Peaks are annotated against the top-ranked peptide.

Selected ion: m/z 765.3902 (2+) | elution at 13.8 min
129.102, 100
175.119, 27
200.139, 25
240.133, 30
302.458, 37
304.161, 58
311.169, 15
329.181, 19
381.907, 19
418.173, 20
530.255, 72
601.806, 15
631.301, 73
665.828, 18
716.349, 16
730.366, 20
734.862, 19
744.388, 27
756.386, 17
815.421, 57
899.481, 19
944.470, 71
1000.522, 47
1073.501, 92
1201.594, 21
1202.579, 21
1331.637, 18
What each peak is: 175.119 y1 | 304.161 y2 | 530.255 y4 | 631.301 y5 | 744.388 y6 | 815.421 y7 | 944.470 y8 | 1073.501 y9 | 1201.594 y10 | 665.828 y11 2+ | 200.139 b2 | 329.181 b3 | 899.481 b8 | 1000.522 b9 | 311.169 b3-H2O | 756.386 prec-H2O 2+
Top hit: AKEKEEALTPEER
P(correct): 90%
Competing matches: none found
Modified residues: none
Molecular formula: C64H108N18O25
Calculated monoisotopic mass: 1528.7733 Da
Precursor error: -4.9 ppm
Matched intensity: 68%
Bonds covered: 10 of 12
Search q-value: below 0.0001
Organism: Nasonia vitripennis
Measured neutral mass: 1528.766 Da

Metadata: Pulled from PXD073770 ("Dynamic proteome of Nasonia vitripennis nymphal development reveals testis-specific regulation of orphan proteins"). The sample was obtained from Nasonia vitripennis. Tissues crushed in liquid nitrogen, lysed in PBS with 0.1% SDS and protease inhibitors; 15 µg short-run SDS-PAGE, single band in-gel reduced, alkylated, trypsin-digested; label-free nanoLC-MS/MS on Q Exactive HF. The digestion used trypsin. Spectra from Q Exactive HF.